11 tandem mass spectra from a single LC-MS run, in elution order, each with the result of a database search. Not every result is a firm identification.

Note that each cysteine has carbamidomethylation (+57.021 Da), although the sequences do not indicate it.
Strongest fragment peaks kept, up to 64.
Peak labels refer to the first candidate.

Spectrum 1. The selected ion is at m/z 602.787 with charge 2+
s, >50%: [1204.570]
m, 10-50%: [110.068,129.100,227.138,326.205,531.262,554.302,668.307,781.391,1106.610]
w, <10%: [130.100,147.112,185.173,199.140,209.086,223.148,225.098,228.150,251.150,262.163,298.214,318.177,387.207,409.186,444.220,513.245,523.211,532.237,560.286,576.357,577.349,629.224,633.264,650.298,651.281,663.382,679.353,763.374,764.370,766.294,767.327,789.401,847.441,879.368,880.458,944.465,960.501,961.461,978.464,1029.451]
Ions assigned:
  110.068 imm. H
  147.112 y1
  225.098 int(HS)
  227.138 b2
  251.150 int(LH)
  298.214 a3
  318.177 y3
  326.205 b3
  444.220 y5-98
  531.262 y6-98
  576.357 b5
  629.224 y6
  663.382 b6
  668.307 y7-98
  766.294 y7
  781.391 y8-98
  879.368 y8
  880.458 y9-98
  960.501 b10-98
  1204.570 parent
Proposed peptide: (+42.01)-ALVLHSGS(+79.97)GNK (95%)
Formula: C48H82N15O19P; Explained intensity: 66%

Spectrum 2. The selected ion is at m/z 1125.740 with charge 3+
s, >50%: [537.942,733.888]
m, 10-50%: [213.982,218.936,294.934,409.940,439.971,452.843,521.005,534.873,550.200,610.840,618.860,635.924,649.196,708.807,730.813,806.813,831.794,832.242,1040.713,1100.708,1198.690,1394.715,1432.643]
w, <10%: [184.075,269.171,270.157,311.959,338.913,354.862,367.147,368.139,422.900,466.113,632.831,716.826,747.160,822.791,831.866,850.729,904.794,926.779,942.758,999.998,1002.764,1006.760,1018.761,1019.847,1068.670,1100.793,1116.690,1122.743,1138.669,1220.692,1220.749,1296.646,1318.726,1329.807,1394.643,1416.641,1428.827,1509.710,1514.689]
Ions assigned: none made
Proposed peptide: no confident match

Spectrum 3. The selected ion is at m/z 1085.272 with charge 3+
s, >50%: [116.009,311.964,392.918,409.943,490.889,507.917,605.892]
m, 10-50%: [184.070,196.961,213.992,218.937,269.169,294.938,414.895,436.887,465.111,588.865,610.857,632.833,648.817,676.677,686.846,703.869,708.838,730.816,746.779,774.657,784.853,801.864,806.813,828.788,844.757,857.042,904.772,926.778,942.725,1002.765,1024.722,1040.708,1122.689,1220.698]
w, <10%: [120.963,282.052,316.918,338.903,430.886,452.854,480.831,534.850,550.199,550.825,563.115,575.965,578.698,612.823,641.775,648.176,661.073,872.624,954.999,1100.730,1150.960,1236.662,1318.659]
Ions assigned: none made
Proposed peptide: no peptide assigned

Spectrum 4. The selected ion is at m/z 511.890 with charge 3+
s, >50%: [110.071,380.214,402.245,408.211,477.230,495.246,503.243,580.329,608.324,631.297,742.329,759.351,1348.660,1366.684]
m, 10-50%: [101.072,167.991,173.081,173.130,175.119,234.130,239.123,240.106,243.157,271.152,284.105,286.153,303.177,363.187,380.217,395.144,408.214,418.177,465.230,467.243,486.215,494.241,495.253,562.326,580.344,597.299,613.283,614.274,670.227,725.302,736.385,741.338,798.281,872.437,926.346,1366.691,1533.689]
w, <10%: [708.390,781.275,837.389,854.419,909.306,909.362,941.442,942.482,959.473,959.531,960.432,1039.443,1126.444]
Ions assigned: none made
Proposed peptide: unknown

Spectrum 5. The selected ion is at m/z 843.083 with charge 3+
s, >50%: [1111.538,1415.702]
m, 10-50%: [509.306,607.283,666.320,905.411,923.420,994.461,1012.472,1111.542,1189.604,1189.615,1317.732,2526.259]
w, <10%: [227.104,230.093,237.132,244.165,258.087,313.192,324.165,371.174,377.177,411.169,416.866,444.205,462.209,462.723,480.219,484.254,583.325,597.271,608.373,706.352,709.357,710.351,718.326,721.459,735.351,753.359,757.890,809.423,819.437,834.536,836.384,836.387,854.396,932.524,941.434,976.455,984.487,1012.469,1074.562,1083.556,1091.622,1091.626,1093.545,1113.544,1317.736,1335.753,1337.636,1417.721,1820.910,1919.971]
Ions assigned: none made
Proposed peptide: no confident match

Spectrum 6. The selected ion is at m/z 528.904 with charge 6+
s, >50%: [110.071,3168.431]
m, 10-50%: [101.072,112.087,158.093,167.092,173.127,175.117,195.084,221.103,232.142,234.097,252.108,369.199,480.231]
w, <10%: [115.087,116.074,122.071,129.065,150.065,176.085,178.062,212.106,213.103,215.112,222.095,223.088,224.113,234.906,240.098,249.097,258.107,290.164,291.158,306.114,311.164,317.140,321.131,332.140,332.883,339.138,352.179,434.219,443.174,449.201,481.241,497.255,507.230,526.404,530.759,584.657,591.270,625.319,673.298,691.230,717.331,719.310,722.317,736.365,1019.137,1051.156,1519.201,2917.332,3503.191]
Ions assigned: none made
Proposed peptide: unassigned

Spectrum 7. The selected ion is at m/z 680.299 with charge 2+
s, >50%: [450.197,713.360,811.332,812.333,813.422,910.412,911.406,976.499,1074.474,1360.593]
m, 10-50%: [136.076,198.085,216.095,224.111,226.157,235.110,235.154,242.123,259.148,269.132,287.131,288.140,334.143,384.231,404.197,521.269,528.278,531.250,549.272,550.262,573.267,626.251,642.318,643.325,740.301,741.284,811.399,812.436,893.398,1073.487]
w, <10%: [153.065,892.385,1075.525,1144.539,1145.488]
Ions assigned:
  136.076 imm. Y
  198.085 b3-18
  216.095 b3
  287.131 b4
  384.231 y4-98
  450.197 b5
  521.269 a6
  528.278 y6-98
  531.250 b6-18
  549.272 b6
  626.251 y6
  642.318 y7-98
  713.360 y8-98
  740.301 y7
  811.332 y8
  812.436 y9-98
  892.385 y9-18
  910.412 y9
  1073.487 y10
Proposed peptide: GSAAYVANGSAS(+79.97)PK (95%)
Formula: C54H87N16O23P; Explained intensity: 43%

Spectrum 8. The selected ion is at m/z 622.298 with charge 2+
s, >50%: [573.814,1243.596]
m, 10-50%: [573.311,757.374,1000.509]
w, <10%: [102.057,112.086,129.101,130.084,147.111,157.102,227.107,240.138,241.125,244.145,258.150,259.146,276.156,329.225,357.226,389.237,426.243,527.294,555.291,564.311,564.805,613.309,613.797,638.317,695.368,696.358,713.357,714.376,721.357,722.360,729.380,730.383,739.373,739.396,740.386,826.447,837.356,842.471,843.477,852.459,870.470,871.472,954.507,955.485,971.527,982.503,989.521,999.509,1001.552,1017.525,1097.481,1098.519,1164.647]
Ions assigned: none made
Proposed peptide: no reliable match

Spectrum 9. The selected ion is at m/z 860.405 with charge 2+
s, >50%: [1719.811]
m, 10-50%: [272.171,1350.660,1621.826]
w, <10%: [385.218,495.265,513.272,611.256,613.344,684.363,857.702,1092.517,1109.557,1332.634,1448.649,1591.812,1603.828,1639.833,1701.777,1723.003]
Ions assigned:
  272.171 y2
  385.218 b3
  513.272 y5-98
  611.256 y5
  684.363 b6
  1092.517 b11-17
  1109.557 b11
  1350.660 b14-98
  1448.649 b14
  1719.811 parent
Proposed peptide: RVEVEAPAAADAST(+79.97)PR (85%) or RVEVEAPAAADAS(+79.97)TPR (5%)
Positional isomers that this scan does not fully resolve.
Formula: C68H115N22O28P; Explained intensity: 80%

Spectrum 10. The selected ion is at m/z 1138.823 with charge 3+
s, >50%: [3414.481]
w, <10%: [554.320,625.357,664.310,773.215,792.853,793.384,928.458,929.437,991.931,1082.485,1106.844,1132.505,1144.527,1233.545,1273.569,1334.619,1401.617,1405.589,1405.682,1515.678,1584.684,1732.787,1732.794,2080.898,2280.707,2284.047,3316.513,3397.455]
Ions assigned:
  554.320 b4
  625.357 b5
  664.310 y6
  792.853 b15-98^2+
  928.458 b8
  991.931 b19-98^2+
  1132.505 y10
  1144.527 b10
  1233.545 y11
  1273.569 b11
  1334.619 y12
  1401.617 b13
  1515.678 b14
  1584.684 b15-98
  1732.787 y16
  2080.898 b19
Proposed peptide: RFLHASTDSEEGANS(+79.97)PTEATTPNQESTEEAK (90%)
Formula: C136H213N40O61P; Explained intensity: 23%

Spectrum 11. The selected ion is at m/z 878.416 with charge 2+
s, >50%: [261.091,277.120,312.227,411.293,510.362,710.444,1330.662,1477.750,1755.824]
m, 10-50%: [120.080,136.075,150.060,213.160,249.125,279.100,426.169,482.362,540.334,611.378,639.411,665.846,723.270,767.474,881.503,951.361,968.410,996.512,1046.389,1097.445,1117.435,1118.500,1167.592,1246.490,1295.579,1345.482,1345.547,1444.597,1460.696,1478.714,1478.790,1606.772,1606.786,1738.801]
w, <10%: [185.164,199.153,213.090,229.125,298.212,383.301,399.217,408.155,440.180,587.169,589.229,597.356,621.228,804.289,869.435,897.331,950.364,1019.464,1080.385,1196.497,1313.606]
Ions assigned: none made
Proposed peptide: unassigned

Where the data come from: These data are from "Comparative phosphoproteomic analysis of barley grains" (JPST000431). The study asks how abscisic acid signalling through protein phosphorylation changes during after-ripening, when barley seed dormancy is lost. Phosphoproteomes of embryos from barley grains were compared. Experimental condition: organism: Hordeum vulgare; material: seed embryo; extract: phosphopeptide enrichment (HAMMOC). Cleavage enzyme: trypsin. The instrument in this experiment was TripleTOF 5600.